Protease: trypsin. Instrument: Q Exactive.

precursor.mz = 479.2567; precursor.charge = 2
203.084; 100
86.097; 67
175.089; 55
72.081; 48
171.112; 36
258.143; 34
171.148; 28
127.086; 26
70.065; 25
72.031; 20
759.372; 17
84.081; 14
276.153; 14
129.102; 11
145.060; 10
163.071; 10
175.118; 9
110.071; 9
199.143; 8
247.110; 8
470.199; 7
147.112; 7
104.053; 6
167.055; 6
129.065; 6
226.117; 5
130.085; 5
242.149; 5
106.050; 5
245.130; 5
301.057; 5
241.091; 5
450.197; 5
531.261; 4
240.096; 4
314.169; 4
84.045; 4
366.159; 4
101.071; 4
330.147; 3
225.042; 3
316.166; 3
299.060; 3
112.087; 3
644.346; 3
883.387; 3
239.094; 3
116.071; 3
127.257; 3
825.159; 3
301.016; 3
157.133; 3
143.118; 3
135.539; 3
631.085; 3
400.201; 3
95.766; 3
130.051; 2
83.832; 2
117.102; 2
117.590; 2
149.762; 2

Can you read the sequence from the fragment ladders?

Given a precursor m/z of 479.2567 and a charge of 2+, the neutral mass equals 956.499 Da.

y-ion ladder, read starting at the C-terminus, from H2O plus a proton (19.018):
y1 175.118: +156.100 = R
y 531.261: +356.143 = an unassigned stretch
y 644.346: +113.085 = L/I
y 759.372: +115.026 = D
MH+ minus the last y ion: 198.13 = a mass that would fit V + V

b series, reading in from the N-terminus, initial value a proton (1.007):
b2 199.143: +198.136 = a mass that would fit V + V
b3 314.169: +115.026 = D

Partial sequence: [198.136 Da]DL[356.143 Da]R. Read L as L or I.

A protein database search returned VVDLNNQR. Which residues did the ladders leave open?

198.136 = VV (calculated 198.137)
356.143 = NNQ (calculated 356.144)
Whole peptide: calculated 956.504 Da, measured 956.499.

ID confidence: 95%
Matched peaks:
72.081: V immonium
84.045: Q-NH3 immonium
86.097: L/I immonium
101.071: Q immonium
112.087: R-NH3 immonium
171.148: a2
175.118: y1
199.143: b2
314.169: b3
531.261: y4
644.346: y5
759.372: y6